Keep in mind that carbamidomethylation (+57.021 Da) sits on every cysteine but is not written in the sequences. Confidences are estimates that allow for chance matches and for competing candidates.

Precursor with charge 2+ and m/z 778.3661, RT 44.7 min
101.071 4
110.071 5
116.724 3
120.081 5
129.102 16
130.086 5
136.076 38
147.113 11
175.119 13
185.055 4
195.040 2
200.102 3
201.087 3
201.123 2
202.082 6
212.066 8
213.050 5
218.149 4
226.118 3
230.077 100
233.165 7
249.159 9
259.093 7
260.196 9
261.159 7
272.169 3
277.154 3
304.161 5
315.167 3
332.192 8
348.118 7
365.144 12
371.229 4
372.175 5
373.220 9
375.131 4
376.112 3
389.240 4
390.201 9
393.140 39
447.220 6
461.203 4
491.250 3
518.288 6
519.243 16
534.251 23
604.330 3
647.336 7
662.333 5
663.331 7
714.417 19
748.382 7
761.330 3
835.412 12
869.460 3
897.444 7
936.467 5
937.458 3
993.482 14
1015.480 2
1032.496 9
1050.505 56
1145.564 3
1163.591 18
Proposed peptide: DNYLGGTSTISDNAK, 0.99
Mods: none
Formula: C64H102N18O27
Bonds covered: 13 of 14
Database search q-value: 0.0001
Protein match: Androgen receptor (AR, P10275)
Taxon: Homo sapiens
Measured neutral mass: 1554.718 Da
Order not fixed by the main ion series: D1-N2
Interpreted peaks:
y1-H2O 129.102
y1-NH3 130.086
Imm-Y 136.076
y1 147.113
y2-NH3 201.123
a2 202.082
b2-H2O 212.066
b2-NH3 213.050
y2 218.149
b2 230.077
internal-YL-CO 249.159
internal-YL 277.154
y3-NH3 315.167
y3 332.192
a3 365.144
b3-H2O 375.131
b3-NH3 376.112
b3 393.140
y4 447.220
y5 534.251
y6 647.336
y7 748.382
y8 835.412
y9 936.467
y10 993.482
y11-H2O 1032.496
y11 1050.505
y12 1163.591

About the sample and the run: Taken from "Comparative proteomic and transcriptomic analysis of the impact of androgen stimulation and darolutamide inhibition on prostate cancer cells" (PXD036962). The sample was sourced from Homo sapiens. Proteolysis was carried out with trypsin. The instrument in this experiment was Q Exactive Plus; ions were fragmented by HCD.